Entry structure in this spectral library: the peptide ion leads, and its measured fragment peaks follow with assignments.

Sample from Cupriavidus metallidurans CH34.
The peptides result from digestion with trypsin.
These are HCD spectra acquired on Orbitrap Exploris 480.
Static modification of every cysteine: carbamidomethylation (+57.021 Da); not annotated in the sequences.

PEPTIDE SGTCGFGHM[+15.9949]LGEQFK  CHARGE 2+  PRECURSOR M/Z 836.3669
200.102, 24.7;
218.060, 19.0 = internal-CG;
228.097, 26.0 = b3-H2O;
245.124, 33.1;
246.107, 30.6 = b3;
276.172, 18.1 = y2-H2O;
294.181, 100.0 = y2;
315.129, 20.6 = internal-GEQ;
360.135, 14.5;
365.129, 16.9 = internal-CGF;
388.130, 15.4 = b4-H2O;
404.231, 23.8 = y3-H2O;
405.213, 41.1 = y3-NH3;
422.240, 24.5 = y3;
445.149, 22.5 = b5-H2O;
602.297, 16.0;
608.304, 60.0 = y5;
681.815, 23.1 = y12-CH4SO^2+;
682.316, 25.2 = y12-CH4SO^2+ 13C;
713.819, 16.4 = y12^2+;
721.390, 46.5 = y6;
776.309, 33.5;
795.366, 23.1;
804.391, 66.2;
804.868, 52.5;
868.422, 26.1 = y7;
887.345, 22.6 = b9-CH4SO;
941.488, 40.0 = y8-CH4SO;
951.352, 18.1 = b9;
998.504, 59.2 = y9-CH4SO;
1000.444, 18.3;
1062.496, 32.5 = y9;
1064.452, 17.6;
1145.578, 23.7 = y10-CH4SO;
1186.496, 33.4 = b12-CH4SO;
1202.598, 52.7 = y11-CH4SO;
1203.579, 37.4;
1250.507, 16.0 = b12;
1266.595, 20.0 = y11;
1314.562, 24.7 = b13-CH4SO
Assignment confidence: 0.99

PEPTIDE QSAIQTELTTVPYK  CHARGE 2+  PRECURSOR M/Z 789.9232
157.134, 5.9;
171.077, 9.6;
175.119, 12.1;
188.103, 9.4 = a2;
198.087, 13.1 = b2-H2O;
199.072, 6.5 = b2-NH3;
212.103, 6.1;
216.098, 29.9 = b2;
233.128, 21.6 = internal-PY-CO;
234.125, 9.7;
242.149, 9.9 = internal-IQ;
261.124, 13.5 = internal-PY;
262.121, 6.3;
269.125, 20.6 = b3-H2O;
287.135, 36.1 = b3;
310.176, 17.4 = y2;
355.198, 15.7;
382.209, 6.3 = b4-H2O;
383.192, 10.2 = b4-NH3;
400.219, 9.1 = b4;
407.229, 100.0 = y3;
506.290, 9.8;
510.260, 13.1 = b5-H2O;
607.343, 7.3 = y5;
612.298, 6.9 = b6-NH3;
708.390, 10.0 = y6;
723.332, 8.2;
755.391, 7.6;
780.918, 6.1 = p-H2O^2+;
821.470, 11.0 = y7;
856.488, 62.1;
950.526, 8.8 = y8;
984.540, 6.6;
1037.524, 7.2;
1041.568, 17.2;
1051.567, 22.2 = y9;
1055.538, 6.5 = b10-H2O;
1162.611, 12.0 = y10-NH3;
1170.614, 10.9;
1179.632, 14.7 = y10
Assignment confidence: 0.99